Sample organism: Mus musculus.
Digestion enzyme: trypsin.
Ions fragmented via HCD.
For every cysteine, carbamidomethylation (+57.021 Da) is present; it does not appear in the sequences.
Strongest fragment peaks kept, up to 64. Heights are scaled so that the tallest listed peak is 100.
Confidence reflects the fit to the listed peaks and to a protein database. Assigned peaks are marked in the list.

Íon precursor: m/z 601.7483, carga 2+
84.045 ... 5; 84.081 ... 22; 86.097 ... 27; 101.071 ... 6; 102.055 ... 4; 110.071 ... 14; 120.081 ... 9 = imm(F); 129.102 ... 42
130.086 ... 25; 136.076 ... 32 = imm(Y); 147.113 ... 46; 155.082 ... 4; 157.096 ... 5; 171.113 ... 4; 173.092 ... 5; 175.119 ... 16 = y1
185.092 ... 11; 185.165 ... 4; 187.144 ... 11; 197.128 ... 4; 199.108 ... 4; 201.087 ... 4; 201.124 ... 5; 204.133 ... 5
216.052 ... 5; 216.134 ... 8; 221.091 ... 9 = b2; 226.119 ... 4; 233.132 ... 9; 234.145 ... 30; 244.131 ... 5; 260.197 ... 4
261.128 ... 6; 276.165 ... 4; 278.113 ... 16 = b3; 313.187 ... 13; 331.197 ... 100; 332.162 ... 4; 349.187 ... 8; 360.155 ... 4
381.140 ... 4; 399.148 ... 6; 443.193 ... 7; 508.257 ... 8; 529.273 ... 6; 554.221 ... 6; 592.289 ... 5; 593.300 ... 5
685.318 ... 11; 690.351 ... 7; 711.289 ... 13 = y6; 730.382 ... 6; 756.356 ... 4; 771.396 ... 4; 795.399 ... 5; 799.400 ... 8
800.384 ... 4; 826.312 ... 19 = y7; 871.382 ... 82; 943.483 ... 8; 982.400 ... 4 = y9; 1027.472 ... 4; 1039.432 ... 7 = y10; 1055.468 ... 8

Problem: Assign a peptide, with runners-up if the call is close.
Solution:
  YGGVDGGCFDR | high
Likely also present: M(+15.99)LATLEPEQR, charge 2, m/z 602.31; its peaks: b2 261.128, b3 332.162, y4 529.273, y6 771.396, y8 943.483